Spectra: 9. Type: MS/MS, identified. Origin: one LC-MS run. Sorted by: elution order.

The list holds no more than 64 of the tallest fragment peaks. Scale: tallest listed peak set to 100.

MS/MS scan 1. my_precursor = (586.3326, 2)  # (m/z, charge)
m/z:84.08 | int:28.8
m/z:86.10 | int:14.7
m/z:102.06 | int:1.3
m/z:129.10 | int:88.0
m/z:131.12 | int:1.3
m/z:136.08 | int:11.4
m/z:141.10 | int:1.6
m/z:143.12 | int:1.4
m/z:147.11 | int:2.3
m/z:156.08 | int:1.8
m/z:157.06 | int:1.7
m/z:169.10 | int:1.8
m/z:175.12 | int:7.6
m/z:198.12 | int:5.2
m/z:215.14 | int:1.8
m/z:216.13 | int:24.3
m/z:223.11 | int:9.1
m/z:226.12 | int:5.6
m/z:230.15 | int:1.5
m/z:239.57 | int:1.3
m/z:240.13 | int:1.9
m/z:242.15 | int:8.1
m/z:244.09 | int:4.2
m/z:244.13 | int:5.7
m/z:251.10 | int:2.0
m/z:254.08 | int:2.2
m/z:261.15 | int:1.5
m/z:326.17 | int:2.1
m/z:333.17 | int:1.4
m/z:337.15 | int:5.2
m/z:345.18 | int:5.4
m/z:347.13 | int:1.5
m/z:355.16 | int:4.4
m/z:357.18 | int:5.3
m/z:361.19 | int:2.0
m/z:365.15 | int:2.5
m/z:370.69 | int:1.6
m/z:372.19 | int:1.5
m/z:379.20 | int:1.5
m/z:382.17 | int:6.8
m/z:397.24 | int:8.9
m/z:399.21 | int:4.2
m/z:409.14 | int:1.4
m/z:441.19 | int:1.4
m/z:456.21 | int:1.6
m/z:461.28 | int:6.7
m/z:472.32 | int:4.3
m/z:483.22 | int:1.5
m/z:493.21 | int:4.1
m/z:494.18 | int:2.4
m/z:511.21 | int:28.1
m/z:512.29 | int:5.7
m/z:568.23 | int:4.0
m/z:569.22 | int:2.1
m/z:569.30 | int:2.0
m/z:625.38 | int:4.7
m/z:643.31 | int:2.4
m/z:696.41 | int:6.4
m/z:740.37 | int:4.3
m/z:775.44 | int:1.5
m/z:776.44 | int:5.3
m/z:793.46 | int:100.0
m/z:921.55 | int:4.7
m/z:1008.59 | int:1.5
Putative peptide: YSKPALLHSR
Match confidence: 99%
Could also be: n/a
Intensity explained: 53%
Taxon: Saccharomyces cerevisiae
Interpreted peaks:
84.08: K-17 immonium
86.10: L/I immonium
136.08: Y immonium
141.10: int PA-28
169.10: int PA
175.12: y1
198.12: int SK-18
216.13: int SK
223.11: a2
251.10: b2
361.19: b3-18
379.20: b3
397.24: y7^2
399.21: y3
461.28: y8^2
512.29: y4
625.38: y5
696.41: y6
776.44: y7-17
793.46: y7
921.55: y8
1008.59: y9

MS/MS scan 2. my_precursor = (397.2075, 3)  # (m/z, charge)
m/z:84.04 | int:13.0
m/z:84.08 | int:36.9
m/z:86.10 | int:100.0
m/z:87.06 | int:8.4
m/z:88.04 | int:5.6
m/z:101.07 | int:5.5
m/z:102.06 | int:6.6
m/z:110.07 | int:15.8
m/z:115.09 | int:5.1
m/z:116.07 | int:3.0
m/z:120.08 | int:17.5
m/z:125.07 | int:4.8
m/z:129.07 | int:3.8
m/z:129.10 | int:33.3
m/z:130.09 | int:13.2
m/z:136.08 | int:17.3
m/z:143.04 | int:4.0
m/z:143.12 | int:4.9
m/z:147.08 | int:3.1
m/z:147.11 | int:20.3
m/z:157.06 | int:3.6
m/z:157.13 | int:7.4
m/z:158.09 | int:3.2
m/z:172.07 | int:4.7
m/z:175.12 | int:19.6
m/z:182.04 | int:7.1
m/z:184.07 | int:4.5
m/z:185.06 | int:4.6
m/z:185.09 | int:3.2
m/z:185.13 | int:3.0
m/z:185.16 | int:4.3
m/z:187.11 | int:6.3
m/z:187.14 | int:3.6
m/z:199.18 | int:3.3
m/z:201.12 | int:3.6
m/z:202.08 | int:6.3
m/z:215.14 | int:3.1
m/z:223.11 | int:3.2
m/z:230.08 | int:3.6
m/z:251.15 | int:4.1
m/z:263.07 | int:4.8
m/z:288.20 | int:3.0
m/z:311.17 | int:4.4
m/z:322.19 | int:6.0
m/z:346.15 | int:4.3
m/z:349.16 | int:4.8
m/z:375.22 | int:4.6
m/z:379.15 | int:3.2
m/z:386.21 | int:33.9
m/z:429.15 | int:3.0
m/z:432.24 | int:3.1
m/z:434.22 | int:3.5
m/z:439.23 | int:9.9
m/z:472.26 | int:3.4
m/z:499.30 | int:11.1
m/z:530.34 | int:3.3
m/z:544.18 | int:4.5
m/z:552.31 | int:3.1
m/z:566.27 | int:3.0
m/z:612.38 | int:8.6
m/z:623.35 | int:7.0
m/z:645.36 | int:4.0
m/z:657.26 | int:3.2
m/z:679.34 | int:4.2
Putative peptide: NDPNHILPNR
Match confidence: 99%
Could also be: n/a
Intensity explained: 41%
Taxon: Saccharomyces cerevisiae
Interpreted peaks:
86.10: L/I immonium
87.06: a1
88.04: D immonium
110.07: H immonium
158.09: y1-17
175.12: y1
202.08: a2
230.08: b2
349.16: int PNH
375.22: y6^2
386.21: y3
432.24: y7^2
472.26: y8-17^2
499.30: y4
612.38: y5

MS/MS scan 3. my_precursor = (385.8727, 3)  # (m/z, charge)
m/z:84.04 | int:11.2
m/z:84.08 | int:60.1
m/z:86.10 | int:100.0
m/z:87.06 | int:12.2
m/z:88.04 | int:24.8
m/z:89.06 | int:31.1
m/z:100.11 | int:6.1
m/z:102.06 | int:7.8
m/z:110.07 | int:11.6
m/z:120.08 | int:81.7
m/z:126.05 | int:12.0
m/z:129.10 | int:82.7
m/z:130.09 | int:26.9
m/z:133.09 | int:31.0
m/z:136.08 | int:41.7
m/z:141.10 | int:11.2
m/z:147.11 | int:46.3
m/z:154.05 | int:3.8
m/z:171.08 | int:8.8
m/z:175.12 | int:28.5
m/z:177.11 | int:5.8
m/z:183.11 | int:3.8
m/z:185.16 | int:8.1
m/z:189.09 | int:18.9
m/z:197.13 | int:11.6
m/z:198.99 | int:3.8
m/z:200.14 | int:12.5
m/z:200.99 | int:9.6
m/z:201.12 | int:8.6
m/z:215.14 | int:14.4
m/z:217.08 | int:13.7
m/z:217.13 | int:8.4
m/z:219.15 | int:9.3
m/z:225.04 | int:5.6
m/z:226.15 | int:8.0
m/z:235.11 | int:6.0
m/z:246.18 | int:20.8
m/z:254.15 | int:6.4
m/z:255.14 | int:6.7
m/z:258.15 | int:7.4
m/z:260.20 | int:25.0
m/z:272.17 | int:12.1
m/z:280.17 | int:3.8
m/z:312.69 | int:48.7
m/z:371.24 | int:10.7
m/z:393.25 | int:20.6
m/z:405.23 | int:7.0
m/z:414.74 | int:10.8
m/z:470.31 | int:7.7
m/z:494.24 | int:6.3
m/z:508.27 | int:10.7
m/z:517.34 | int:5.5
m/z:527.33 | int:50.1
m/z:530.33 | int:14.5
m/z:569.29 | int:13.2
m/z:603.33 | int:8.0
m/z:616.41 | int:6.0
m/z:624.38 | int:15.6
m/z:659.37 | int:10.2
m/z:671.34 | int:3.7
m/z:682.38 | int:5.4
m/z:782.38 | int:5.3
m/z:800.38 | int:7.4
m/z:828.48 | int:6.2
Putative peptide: NIKEYDFVK
Match confidence: 99%
Could also be: n/a
Intensity explained: 51%
Taxon: Saccharomyces cerevisiae
Interpreted peaks:
84.04: E-18 immonium
84.08: K-17 immonium
86.10: L/I immonium
87.06: a1
88.04: D immonium
102.06: E immonium
120.08: F immonium
129.10: y1-18
130.09: y1-17
136.08: Y immonium
147.11: y1
197.13: y3^2
200.14: a2
246.18: y2
393.25: y3
508.27: y4
671.34: y5
782.38: y6-18
800.38: y6

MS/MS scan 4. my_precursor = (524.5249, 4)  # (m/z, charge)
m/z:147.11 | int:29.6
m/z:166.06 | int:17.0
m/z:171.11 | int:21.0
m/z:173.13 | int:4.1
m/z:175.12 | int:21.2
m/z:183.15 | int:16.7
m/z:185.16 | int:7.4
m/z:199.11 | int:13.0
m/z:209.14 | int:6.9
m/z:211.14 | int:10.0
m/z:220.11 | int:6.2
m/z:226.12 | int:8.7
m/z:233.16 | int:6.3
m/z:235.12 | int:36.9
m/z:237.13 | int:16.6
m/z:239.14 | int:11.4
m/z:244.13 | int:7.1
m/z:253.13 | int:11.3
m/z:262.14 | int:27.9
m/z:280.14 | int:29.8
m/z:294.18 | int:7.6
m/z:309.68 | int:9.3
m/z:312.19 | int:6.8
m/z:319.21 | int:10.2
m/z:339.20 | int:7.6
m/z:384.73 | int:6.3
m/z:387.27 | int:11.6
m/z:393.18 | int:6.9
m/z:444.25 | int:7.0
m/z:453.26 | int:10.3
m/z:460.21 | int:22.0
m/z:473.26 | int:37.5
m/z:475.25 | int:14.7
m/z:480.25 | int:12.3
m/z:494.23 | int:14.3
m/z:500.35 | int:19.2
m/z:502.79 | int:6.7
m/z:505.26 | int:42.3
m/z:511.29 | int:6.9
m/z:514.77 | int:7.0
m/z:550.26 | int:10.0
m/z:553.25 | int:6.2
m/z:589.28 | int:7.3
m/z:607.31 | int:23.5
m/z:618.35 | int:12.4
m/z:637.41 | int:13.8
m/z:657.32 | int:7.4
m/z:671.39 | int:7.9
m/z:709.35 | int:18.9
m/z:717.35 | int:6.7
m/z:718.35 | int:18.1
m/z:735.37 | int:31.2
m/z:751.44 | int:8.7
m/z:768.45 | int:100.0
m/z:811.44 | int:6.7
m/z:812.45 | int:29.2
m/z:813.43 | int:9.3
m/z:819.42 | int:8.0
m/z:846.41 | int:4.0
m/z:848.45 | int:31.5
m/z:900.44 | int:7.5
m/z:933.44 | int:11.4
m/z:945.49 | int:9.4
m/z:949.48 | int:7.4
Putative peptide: NRPHLFQGVISHGVYQDK
Match confidence: 90%
Could also be: n/a
Intensity explained: 19%
Taxon: Saccharomyces cerevisiae
Interpreted peaks:
147.11: y1
244.13: y2-18
253.13: b4^2
262.14: y2
309.68: b5^2
505.26: b4
553.25: y4
618.35: b5
657.32: y12-17^2
709.35: y6
846.41: y7
933.44: y8
Probably co-isolated: TPLQLTMDK, 2+, precursor 523.78. Ions: b2 199.11, y3 393.18, y4 494.23, y5 607.31, y6 735.37, y7 848.45, b8 900.44

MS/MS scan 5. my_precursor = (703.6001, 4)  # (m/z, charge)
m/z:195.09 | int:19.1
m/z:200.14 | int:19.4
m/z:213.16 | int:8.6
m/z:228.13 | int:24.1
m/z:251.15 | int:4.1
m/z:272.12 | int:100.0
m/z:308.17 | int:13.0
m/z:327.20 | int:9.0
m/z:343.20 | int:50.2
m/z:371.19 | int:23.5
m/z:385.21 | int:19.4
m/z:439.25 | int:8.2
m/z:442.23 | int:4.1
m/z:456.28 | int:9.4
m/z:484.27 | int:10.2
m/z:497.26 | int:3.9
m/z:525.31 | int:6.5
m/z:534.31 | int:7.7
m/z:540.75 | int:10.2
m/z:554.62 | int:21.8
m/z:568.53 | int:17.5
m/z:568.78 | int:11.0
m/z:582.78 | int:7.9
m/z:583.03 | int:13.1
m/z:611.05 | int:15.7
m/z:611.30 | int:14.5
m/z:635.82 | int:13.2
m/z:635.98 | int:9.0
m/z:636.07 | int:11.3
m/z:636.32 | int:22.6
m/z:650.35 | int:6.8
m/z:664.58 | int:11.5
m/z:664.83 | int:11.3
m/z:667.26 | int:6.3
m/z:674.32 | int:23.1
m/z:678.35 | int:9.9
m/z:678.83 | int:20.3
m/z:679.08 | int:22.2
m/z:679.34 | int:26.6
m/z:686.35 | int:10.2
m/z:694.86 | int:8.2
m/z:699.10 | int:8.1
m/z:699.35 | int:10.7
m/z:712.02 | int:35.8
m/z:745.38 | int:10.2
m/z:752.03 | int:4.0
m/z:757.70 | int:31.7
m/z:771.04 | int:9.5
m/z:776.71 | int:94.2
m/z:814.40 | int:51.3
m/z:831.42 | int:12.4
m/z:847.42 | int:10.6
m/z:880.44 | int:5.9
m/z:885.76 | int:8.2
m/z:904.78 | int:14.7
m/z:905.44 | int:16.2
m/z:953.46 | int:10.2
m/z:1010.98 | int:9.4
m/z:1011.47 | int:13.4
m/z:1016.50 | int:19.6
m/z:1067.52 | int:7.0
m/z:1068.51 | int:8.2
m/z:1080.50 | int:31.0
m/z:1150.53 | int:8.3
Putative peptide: VGDVLGHLDEDTATSSGRPREETITR
Match confidence: 90%
Could also be: n/a
Intensity explained: 74%
Taxon: Saccharomyces cerevisiae
Interpreted peaks:
195.09: int GH
213.16: int VL
251.15: int HL
272.12: b3
308.17: int LGH
343.20: a4
371.19: b4
385.21: int GDVL
456.28: a5
484.27: b5
497.26: y13^3
554.62: y15^3
635.82: y23^4
635.98: y17^3
636.07: y23^4 13C
636.32: y23^4 13C2
664.58: y24^4
664.83: y24^4 13C
674.32: y18^3
678.35: b7
678.83: y25^4
679.08: y25^4 13C
679.34: y25^4 13C2
686.35: y12-17^2
694.86: y12^2
699.10: precursor-18^4
699.35: precursor-17^4
712.02: y19^3
745.38: y13^2
757.70: y20^3
776.71: y21^3
814.40: y22^3
831.42: y15^2
847.42: y23^3
880.44: y16-17^2
885.76: y24^3
904.78: y25^3
953.46: y17^2
1010.98: y18^2
1067.52: y19^2
1150.53: b11

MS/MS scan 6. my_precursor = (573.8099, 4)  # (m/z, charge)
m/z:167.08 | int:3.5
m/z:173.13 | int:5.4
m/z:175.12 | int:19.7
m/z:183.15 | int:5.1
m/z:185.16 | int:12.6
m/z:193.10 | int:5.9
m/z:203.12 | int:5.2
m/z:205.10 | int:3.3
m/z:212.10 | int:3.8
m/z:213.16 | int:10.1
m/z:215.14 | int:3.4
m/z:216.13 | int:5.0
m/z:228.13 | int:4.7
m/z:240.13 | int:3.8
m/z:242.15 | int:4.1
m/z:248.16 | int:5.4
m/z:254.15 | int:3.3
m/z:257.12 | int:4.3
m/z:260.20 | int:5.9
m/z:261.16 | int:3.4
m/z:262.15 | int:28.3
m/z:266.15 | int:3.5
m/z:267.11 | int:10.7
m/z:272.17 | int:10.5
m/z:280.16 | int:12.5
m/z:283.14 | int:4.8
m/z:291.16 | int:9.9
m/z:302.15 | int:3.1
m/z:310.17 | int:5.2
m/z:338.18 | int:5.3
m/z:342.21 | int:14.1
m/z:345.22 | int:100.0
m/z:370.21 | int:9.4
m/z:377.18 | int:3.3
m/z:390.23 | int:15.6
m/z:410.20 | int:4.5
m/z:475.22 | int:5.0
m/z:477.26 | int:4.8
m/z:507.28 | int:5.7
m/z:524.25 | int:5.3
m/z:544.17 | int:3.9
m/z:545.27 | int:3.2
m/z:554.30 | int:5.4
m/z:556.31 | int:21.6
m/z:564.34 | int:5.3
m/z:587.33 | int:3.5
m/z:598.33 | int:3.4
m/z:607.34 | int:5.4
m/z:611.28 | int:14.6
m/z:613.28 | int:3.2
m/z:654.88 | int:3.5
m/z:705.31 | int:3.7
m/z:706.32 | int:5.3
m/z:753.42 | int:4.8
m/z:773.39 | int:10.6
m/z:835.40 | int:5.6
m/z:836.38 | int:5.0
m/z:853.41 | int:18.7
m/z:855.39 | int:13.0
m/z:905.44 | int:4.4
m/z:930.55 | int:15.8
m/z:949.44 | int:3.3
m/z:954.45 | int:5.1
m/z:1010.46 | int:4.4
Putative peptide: LSHLLTRPAHSIINQSFDSR
Match confidence: 90%
Could also be: n/a
Intensity explained: 19%
Taxon: Saccharomyces cerevisiae
Interpreted peaks:
173.13: a2
175.12: y1
262.15: y2
338.18: b3
377.18: y3
475.22: y8-17^2
524.25: y4
598.33: b11-18^2
607.34: b11^2
611.28: y5
654.88: b12-18^2
949.44: y8-17

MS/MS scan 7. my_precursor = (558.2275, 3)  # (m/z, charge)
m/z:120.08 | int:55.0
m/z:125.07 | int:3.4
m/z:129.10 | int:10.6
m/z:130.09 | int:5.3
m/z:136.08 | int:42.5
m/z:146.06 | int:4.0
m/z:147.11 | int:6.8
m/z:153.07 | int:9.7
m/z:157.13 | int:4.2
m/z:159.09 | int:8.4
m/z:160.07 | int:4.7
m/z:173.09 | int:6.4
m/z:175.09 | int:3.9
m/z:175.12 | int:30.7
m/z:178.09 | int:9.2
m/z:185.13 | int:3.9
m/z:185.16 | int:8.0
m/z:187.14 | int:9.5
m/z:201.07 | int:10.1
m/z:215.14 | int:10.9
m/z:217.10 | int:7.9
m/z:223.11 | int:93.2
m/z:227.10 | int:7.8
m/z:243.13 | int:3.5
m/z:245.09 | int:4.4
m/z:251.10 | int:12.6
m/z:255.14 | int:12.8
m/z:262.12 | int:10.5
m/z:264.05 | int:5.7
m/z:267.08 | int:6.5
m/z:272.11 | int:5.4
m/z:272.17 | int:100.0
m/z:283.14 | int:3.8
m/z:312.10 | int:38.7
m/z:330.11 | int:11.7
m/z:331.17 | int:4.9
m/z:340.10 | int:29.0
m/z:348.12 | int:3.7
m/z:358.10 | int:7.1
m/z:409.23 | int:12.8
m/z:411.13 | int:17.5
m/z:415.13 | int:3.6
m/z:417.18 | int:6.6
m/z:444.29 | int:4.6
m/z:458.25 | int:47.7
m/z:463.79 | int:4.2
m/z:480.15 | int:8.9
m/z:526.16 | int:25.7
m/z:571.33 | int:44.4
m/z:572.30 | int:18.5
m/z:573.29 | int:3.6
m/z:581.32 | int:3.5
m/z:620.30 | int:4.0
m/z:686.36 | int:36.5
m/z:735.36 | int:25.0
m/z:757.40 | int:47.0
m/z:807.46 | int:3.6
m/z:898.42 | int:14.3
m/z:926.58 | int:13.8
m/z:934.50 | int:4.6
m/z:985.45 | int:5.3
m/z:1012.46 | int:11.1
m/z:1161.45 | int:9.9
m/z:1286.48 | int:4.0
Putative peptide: SYFNC(mmts)NYYYHPR
Match confidence: 99%
Could also be: n/a
Intensity explained: 46%
Taxon: Saccharomyces cerevisiae
Interpreted peaks:
120.08: F immonium
136.08: Y immonium
175.12: y1
223.11: a2
251.10: b2
255.14: y2-17
262.12: int FN
264.05: int NC(mmts)
272.17: y2
409.23: y3
572.30: y4
735.36: y5
898.42: y6
1012.46: y7
1161.45: y8

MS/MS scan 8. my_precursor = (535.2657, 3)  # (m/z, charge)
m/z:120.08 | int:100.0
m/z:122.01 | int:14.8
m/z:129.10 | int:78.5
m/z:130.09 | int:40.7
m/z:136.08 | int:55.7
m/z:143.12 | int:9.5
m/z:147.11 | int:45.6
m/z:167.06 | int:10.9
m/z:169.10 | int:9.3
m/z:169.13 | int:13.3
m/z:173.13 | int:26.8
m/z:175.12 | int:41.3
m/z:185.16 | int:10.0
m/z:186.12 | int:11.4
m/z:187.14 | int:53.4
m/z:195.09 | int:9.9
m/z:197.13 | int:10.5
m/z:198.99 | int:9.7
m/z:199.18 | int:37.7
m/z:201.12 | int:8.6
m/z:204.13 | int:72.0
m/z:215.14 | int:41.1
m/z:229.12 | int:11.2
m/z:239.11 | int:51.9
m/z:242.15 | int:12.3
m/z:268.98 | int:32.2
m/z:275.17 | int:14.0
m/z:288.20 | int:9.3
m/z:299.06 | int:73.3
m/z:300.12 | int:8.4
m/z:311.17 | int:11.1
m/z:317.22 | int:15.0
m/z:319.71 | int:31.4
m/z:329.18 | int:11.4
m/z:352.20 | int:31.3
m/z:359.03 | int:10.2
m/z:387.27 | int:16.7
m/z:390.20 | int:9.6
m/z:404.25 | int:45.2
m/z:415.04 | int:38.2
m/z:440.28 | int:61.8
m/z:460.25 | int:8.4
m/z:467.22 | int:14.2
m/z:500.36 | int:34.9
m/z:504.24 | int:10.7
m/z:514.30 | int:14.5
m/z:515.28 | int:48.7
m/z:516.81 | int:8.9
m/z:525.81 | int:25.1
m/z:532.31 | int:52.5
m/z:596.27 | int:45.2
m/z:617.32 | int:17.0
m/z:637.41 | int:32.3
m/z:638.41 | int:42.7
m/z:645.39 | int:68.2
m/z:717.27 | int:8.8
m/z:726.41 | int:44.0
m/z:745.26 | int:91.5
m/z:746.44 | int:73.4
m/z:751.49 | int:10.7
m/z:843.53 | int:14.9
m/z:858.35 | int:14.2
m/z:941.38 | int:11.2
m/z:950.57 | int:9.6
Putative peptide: THLDEC(mmts)LTLQSLGK
Match confidence: 99%
Could also be: n/a
Intensity explained: 45%
Taxon: Saccharomyces cerevisiae
Interpreted peaks:
129.10: y1-18
130.09: y1-17
147.11: y1
186.12: y2-18
204.13: y2
239.11: b2
311.17: int LQS-18
317.22: y3
329.18: int LQS
352.20: b3
404.25: y4
467.22: b4
514.30: y5-18
515.28: y5-17
532.31: y5
596.27: b5
645.39: y6
717.27: a6
745.26: b6
746.44: y7
858.35: b7
941.38: b8-18

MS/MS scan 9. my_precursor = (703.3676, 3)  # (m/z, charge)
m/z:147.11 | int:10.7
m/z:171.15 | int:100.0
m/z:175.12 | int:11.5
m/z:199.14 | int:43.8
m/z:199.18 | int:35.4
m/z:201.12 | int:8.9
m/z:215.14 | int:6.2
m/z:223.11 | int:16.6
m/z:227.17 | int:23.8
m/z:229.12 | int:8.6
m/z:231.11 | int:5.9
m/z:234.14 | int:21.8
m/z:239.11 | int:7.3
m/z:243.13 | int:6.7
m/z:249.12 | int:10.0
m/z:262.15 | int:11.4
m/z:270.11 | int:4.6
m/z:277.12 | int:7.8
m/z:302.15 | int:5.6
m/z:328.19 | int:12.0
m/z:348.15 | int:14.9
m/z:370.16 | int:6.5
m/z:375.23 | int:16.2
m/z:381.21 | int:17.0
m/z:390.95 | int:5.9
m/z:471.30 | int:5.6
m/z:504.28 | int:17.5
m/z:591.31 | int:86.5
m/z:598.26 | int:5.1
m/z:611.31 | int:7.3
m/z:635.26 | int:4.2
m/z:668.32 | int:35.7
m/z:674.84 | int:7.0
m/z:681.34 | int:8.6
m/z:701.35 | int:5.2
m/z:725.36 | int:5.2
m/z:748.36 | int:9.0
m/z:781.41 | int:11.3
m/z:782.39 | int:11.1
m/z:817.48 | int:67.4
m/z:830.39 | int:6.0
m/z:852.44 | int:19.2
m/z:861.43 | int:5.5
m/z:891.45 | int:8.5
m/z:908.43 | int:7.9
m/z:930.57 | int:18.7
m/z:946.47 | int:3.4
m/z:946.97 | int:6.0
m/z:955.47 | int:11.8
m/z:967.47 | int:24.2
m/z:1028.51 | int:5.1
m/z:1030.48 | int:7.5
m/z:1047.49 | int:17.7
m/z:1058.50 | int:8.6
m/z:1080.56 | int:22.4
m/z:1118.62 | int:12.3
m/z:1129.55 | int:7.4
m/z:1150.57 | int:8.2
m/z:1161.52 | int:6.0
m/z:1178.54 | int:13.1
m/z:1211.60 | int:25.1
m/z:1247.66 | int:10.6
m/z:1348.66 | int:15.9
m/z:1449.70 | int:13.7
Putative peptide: VVEFAITHMIDALGTEFSK
Match confidence: 90%
Could also be: n/a
Intensity explained: 49%
Taxon: Saccharomyces cerevisiae
Interpreted peaks:
147.11: y1
171.15: a2
199.14: b2
201.12: int VE-28
215.14: int IT
229.12: int VE
234.14: y2
239.11: int TH
249.12: int EF-28
277.12: int EF
328.19: b3
348.15: int EFA
370.16: int THM
381.21: y3
611.31: y5
668.32: y6
674.84: y12^2
725.36: y13^2
781.41: y7
852.44: y8
946.47: y17-18^2
946.97: y17-18^2 13C
955.47: y17^2
967.47: y9
1080.56: y10
1211.60: y11
1348.66: y12
1449.70: y13

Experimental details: The sample originates from Saccharomyces cerevisiae. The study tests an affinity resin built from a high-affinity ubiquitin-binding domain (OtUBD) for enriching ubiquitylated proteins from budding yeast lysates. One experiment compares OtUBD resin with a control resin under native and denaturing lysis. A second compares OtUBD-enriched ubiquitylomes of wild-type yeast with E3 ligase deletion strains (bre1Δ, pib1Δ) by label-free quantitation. Sample conditions: material: whole cell lysate, affinity pulldown eluate; medium: YPD; time: mid-exponential phase. The enzyme used for digestion was trypsin. Spectra were acquired on Q Exactive.